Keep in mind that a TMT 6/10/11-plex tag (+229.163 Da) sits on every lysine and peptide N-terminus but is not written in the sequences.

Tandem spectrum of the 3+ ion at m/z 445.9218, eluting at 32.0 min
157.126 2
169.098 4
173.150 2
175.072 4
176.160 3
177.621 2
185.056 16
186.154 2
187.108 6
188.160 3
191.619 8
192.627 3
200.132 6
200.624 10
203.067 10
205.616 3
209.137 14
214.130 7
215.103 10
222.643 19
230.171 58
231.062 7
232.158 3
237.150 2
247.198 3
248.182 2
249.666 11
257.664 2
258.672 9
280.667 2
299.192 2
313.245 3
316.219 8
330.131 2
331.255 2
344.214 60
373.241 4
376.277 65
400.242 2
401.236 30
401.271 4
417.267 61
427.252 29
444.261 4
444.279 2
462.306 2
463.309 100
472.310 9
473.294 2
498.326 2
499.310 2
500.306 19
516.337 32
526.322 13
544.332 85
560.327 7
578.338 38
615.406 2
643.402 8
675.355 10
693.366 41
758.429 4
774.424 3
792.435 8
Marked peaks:
  376.277 y(1) +K
  463.309 y(2) +S
  232.158 y(2)^2
  578.338 y(3) +D
  693.366 y(4) +D
  792.435 y(5) +V
  344.214 b(1) +N
  544.332 b(3) +TV
  643.402 b(4) +V
  758.429 b(5) +D
  560.327 y(3)-18
  280.667 y(3)-18^2
  675.355 y(4)-18
  774.424 y(5)-18
  427.252 b(2)-18
  526.322 b(3)-18
  316.219 a(1)
  417.267 a(2)
  516.337 a(3)
  615.406 a(4)
  175.072 internal DS-28
  185.056 internal DS-18
  187.108 internal VD-28
  203.067 internal DS
  215.103 internal VD
  231.062 internal DD
  330.131 internal VDD
  230.171 tag ion
First choice: NTVVDDSK (confidence 0.99)
PTMs: only the fixed ones | Monoisotopic mass: 1334.7447 Da | Explained intensity: 77% | From protein: Isoform VI' of 14-3-3 protein zeta (14-3-3zeta, P29310-2) | Protein positions: 142-149 | Observed mass: 1334.744 Da

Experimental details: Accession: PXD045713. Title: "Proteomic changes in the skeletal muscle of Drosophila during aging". Sample from Drosophila melanogaster. The sample: run type: fraction series; strain: w1118; material: thorax (skeletal muscle), male; mixed conditions: age 1 week and 8 weeks; fraction: 6. Proteins were digested with trypsin. Setup: Orbitrap Fusion, HCD.